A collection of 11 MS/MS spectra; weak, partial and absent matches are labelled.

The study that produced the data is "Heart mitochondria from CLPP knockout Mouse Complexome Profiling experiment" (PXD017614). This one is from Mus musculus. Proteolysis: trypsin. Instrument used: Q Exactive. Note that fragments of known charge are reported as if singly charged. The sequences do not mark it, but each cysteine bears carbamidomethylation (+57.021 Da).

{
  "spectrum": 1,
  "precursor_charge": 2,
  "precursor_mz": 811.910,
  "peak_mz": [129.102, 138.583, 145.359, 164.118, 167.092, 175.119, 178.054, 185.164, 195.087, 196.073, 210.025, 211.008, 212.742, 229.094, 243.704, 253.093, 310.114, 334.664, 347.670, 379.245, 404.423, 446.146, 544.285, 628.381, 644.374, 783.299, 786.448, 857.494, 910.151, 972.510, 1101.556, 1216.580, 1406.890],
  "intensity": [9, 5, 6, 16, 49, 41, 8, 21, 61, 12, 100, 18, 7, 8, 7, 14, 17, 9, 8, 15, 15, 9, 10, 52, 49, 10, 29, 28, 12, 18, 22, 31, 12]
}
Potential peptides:
1) VIGHDEDASAPTGVVR, probability 90%
Molecular formula: C68H111N21O25; Theoretical neutral mass: 1621.8060 Da; Neutral mass: 1621.805 Da
Peak assignments: 628.381 y6; 175.119 y1; 1216.580 y12; 786.448 y8; 857.494 y9; 1101.556 y11; 185.164 a2; 972.510 y10; 310.114 internal GHD

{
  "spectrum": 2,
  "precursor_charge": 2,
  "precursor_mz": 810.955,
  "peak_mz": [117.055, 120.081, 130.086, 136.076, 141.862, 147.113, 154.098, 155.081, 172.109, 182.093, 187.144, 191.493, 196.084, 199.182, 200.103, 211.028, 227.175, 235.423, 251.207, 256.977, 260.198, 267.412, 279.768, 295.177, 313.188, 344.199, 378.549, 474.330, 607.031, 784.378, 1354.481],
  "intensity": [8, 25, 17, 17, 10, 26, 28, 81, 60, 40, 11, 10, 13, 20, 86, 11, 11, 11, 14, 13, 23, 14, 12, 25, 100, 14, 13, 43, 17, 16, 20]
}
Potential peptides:
1) QALIDMNTLFTLLK, probability 90%
Molecular formula: C74H125N17O21S; Theoretical neutral mass: 1619.8957 Da; Organism: Mus musculus; Neutral mass: 1619.895 Da
Peak assignments: 313.188 b3; 200.103 b2; 172.109 a2; 474.330 y4; 182.093 b2-H2O; 147.113 y1; 295.177 b3-H2O; 120.081 immonium F; 260.198 y2; 199.182 internal LI-CO; 130.086 y1-NH3; 227.175 internal LI

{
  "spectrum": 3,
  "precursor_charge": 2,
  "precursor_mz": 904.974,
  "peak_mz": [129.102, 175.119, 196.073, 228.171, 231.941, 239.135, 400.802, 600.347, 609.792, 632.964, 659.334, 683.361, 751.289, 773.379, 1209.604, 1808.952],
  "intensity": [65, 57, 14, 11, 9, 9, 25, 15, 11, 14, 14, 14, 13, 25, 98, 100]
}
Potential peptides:
1) VKTDRPLPENPYHSR, probability 90%
Molecular formula: C79H125N25O24; Theoretical neutral mass: 1807.9329 Da; Organism: Mus musculus; Neutral mass: 1807.933 Da
Peak assignments: 1808.952 precursor; 1209.604 y10; 175.119 y1; 773.379 y6; 600.347 b5; 659.334 y5; 683.361 y11²⁺; 228.171 b2

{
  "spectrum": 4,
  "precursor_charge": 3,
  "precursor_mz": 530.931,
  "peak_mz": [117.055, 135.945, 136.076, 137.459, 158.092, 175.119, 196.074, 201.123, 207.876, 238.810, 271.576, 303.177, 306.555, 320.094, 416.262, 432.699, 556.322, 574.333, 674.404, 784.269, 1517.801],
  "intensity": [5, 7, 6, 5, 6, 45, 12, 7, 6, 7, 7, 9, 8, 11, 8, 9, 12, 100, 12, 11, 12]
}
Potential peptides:
1) EVDM(ox)GLAADVGTLQR, probability 90%
Molecular formula: C65H111N19O25S; Theoretical neutral mass: 1589.7719 Da; Organism: Mus musculus; Neutral mass: 1589.771 Da
Peak assignments: 574.333 y5; 175.119 y1; 556.322 y5-H2O; 320.094 internal DM(ox)G; 303.177 y2; 416.262 y3; 201.123 a2; 158.092 y1-NH3

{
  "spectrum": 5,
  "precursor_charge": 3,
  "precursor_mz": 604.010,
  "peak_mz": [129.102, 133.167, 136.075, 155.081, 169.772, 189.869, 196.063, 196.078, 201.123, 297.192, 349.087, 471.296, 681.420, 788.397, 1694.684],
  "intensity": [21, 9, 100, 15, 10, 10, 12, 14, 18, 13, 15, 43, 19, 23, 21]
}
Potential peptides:
1) KM(ox)GLVDQLVEPLGPGIK, probability 60%
Neutral mass: 1809.008 Da
Peak assignments: 471.296 y5; 788.397 b7; 129.102 y1-H2O; 681.420 y7

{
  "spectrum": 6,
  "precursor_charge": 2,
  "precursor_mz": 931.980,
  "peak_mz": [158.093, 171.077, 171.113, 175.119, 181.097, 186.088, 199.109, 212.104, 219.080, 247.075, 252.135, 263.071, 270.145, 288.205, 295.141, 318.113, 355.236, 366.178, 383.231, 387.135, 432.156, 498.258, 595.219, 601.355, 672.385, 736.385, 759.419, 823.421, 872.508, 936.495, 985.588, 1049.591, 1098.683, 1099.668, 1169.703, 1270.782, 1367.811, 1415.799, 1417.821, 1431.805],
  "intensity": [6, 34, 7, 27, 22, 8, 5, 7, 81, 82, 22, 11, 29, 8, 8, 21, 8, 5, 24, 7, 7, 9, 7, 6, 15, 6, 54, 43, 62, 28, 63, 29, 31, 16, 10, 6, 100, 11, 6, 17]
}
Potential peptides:
1) DMANPTALLLSAVM(ox)MLR, probability 65%
2) DMANPTALLLSAVMM(ox)LR, probability 35%
Positional isomers that this scan does not fully resolve.
Organism: Mus musculus; Neutral mass: 1861.945 Da
Peak assignments (top candidate): 1367.811 y13-CH4SO; 247.075 b2; 219.080 a2; 985.588 y9-CH4SO; 872.508 y8-CH4SO; 759.419 y7-CH4SO; 823.421 y7; 270.145 internal PTA; 1049.591 y9; 936.495 y8; 175.119 y1; 383.231 internal PTAL; 252.135 internal PTA-H2O; 318.113 b3; 1431.805 y13; 672.385 y6-CH4SO; 288.205 y2; 432.156 b4; 158.093 y1-NH3; 736.385 y6

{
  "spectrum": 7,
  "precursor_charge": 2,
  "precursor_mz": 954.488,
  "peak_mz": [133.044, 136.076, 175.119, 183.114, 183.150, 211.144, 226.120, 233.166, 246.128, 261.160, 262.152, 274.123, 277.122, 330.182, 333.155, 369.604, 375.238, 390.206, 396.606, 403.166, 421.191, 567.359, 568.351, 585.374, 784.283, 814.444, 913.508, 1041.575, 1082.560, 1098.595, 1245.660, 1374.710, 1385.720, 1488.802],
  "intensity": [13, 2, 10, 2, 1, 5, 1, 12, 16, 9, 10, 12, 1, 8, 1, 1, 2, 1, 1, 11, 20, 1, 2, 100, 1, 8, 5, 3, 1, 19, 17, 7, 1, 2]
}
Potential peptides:
1) FLCLEFGQVNDPLISR, probability 99%
Molecular formula: C86H134N22O25S; Theoretical neutral mass: 1906.9611 Da; Organism: Mus musculus; Neutral mass: 1906.961 Da
Peak assignments: 585.374 y5; 421.191 b3; 1098.595 y10; 1245.660 y11; 246.128 internal LC-CO; 133.044 immonium C(cam); 233.166 a2; 274.123 internal LC; 403.166 internal CLE; 175.119 y1; 262.152 y2; 261.160 b2; 814.444 y7; 1374.710 y12; 913.508 y8; 211.144 internal PL; 1041.575 y9; 568.351 y5-NH3; 375.238 y3; 567.359 y5-H2O; 390.206 internal LEF; 333.155 internal FGQ; 277.122 internal EF; 183.150 internal PL-CO

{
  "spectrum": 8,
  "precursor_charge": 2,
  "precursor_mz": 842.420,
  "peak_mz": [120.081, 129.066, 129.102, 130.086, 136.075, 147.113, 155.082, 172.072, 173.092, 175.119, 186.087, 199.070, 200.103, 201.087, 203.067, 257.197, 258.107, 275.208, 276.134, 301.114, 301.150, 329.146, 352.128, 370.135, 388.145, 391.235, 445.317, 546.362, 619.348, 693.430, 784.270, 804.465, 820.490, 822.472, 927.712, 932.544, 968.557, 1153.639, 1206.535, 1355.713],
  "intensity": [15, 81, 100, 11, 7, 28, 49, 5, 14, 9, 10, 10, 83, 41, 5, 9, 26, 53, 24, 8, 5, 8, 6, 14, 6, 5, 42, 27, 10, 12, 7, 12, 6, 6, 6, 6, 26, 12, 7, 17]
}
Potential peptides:
1) AGAESDGQFQFTGIKK, probability 99%
Molecular formula: C74H114N20O25; Theoretical neutral mass: 1682.8264 Da; Organism: Mus musculus; Neutral mass: 1682.825 Da
Peak assignments: 129.102 y1-H2O; 200.103 b3; 129.066 b2; 275.208 y2; 445.317 y4; 201.087 internal AE; 147.113 y1; 546.362 y5; 258.107 internal GAE; 968.557 y8; 276.134 internal QF; 120.081 immonium F; 173.092 internal AE-CO; 804.465 y7-NH3; 1153.639 y10; 693.430 y6; 130.086 y1-NH3; 186.087 internal GQ; 257.197 y2-H2O; 329.146 b4; 301.114 internal DGQ; 388.145 internal SDGQ; 203.067 internal SD; 301.150 a4

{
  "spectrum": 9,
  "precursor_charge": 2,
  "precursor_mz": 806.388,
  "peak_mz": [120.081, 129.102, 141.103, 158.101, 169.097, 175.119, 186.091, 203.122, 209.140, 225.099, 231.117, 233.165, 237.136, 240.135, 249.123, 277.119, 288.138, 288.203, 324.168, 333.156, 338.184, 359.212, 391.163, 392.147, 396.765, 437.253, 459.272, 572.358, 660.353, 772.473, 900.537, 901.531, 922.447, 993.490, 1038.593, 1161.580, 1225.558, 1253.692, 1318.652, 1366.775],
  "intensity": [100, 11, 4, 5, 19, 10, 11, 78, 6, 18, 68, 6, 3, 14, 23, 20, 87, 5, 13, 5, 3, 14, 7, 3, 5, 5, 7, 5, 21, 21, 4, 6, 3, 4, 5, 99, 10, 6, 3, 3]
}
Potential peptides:
1) MVGVPAAFDM(ox)MLTGR, probability 45%
2) MVGVPAAFDMM(ox)LTGR, probability 40%
Positional isomers that this scan does not fully resolve.
Organism: Mus musculus; Neutral mass: 1610.761 Da
Peak assignments (top candidate): 120.081 immonium F; 1161.580 y11-CH4SO; 288.138 b3; 203.122 a2; 231.117 b2; 660.353 y6-CH4SO; 169.097 internal PA; 240.135 internal PAA; 175.119 y1; 1225.558 y11; 141.103 internal PA-CO; 922.447 y8-CH4SO

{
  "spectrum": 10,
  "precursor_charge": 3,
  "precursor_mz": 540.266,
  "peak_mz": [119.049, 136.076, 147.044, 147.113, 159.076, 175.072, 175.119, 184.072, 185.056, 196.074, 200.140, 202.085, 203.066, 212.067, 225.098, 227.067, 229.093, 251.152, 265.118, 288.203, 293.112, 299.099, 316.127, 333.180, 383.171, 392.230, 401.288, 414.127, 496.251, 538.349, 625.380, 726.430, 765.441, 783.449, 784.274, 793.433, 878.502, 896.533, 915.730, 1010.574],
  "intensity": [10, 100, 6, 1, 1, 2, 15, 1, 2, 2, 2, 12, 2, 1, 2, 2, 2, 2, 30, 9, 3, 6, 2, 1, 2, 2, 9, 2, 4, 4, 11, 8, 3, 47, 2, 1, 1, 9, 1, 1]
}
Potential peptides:
1) YEDSNNLGTSHLLR, probability 99%
Molecular formula: C68H107N21O25; Theoretical neutral mass: 1617.7747 Da; Organism: Mus musculus; Neutral mass: 1617.776 Da
Peak assignments: 136.076 immonium Y; 783.449 y7; 265.118 a2; 175.119 y1; 625.380 y5; 401.288 y3; 896.533 y8; 288.203 y2; 726.430 y6; 538.349 y4; 293.112 b2; 765.441 y7-H2O; 229.093 internal NN; 175.072 internal DS-CO; 185.056 internal DS-H2O; 203.066 internal DS; 392.230 y7²⁺; 383.171 internal GTSH; 251.152 internal HL; 225.098 internal SH; 316.127 internal SNN; 1010.574 y9; 159.076 internal GT

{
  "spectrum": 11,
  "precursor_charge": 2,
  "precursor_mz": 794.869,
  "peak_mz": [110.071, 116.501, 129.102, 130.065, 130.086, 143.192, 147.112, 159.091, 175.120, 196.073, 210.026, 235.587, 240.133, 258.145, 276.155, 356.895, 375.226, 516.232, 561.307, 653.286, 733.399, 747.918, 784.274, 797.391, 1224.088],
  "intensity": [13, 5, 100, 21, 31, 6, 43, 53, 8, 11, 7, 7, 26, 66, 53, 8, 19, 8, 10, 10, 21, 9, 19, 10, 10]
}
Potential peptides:
1) KEEEHM(ox)IDWVEK, probability 99%
Molecular formula: C69H105N17O24S; Theoretical neutral mass: 1587.7239 Da; Organism: Mus musculus; Neutral mass: 1587.723 Da
Peak assignments: 129.102 y1-H2O; 258.145 b2; 276.155 y2; 159.091 immonium W; 147.112 y1; 130.086 y1-NH3; 240.133 b2-H2O; 375.226 y3; 110.071 immonium H; 561.307 y4; 653.286 b5; 516.232 b4